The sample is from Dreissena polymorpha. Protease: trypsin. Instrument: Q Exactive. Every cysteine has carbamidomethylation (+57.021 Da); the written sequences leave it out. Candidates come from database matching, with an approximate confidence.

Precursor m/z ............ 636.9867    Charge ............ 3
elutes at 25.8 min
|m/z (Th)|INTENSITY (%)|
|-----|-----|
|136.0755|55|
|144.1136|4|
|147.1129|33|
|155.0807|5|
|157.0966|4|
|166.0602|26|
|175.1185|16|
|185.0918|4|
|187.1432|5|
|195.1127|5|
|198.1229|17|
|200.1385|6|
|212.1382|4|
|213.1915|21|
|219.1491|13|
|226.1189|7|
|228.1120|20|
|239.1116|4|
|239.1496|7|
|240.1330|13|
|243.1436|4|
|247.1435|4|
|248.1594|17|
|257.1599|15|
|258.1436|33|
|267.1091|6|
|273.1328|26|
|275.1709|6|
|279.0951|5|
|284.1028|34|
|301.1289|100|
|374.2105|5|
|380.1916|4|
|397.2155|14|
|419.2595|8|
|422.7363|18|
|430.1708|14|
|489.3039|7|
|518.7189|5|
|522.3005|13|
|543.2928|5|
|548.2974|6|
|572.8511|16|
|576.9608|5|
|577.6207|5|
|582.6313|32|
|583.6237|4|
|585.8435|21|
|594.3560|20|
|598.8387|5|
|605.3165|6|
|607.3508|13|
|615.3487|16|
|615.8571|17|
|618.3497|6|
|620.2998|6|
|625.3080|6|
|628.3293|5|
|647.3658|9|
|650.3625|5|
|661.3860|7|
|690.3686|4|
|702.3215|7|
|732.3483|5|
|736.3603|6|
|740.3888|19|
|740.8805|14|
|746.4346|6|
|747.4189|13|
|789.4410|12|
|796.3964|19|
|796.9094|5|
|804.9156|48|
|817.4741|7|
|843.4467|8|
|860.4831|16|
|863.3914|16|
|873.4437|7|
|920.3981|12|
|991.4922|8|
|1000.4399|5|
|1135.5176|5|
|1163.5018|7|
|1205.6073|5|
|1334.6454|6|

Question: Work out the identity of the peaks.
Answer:
| m/z | ion |
|---|---|
| 147.1129 | y1 +K |
| 275.1709 | y2 +Q |
| 489.3039 | y4 +TL |
| 618.3497 | y5 +E |
| 746.4346 | y6 +K |
| 647.3658 | y10 2+ |
| 740.3888 | y12 2+ +AD |
| 804.9156 | y13 2+ +E |
| 873.4437 | y14 2+ +H |
| 582.6313 | y14 3+ |
| 301.1289 | b2 +YH |
| 430.1708 | b3 +E |
| 1163.5018 | b9 |
| 257.1599 | y2-H2O |
| 258.1436 | y2-NH3 |
| 796.3964 | y13-NH3 2+ |
| 702.3215 | b11-NH3 2+ |
| 273.1328 | a2 |
| 1135.5176 | a9 |
| 136.0755 | immonium Y |

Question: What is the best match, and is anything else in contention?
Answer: YHEADREYVKETLQK
Conf.: 99%